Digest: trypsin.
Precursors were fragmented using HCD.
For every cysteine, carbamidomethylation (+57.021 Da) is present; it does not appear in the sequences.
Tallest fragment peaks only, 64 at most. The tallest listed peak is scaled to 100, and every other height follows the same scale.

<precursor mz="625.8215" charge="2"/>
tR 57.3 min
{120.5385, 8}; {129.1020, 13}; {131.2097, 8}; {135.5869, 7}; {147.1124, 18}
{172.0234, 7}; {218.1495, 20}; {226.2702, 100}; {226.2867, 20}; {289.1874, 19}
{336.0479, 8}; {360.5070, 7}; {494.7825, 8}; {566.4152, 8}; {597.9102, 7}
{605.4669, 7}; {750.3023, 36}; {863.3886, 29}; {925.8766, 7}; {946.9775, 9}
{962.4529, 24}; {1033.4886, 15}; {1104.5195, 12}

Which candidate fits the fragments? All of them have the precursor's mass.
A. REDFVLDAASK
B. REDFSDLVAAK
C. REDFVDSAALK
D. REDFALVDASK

Option B, REDFSDLVAAK.

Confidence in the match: very high, 99%
Interpreted peaks: 129.1020 (y1-H2O) | 147.1124 (y1) | 218.1495 (y2) | 289.1874 (y3) | 750.3023 (b6) | 863.3886 (b7) | 962.4529 (b8) | 1033.4886 (b9) | 1104.5195 (b10)